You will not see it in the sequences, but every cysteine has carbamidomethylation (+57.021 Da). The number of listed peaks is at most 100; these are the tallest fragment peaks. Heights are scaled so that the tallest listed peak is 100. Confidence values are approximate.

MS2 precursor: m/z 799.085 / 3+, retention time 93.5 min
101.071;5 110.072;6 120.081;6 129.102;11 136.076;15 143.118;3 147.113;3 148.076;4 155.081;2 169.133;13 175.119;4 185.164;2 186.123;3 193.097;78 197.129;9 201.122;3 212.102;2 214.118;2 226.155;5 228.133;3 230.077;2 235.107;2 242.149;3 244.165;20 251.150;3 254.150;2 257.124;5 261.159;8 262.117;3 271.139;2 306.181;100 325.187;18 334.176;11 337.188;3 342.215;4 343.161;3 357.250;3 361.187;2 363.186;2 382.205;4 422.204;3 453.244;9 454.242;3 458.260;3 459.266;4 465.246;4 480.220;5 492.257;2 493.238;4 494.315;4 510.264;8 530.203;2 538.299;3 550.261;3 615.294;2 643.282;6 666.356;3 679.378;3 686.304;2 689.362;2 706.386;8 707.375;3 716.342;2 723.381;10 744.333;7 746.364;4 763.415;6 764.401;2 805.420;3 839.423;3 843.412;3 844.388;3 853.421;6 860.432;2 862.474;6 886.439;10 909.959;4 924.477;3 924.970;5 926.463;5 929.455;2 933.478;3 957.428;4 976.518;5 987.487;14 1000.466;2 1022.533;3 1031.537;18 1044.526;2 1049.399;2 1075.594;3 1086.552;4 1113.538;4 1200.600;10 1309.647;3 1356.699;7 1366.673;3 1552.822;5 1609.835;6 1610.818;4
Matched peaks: none made
Leading candidate: unidentified
Observed mass: 2394.233 Da

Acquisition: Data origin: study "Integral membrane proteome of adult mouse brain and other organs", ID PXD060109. The sample was obtained from Mus musculus. Recorded for this sample: genotype: wild type; material: bladder; extract: integral membrane fraction (carbonate-extracted); time: adult. Cleavage enzyme: trypsin.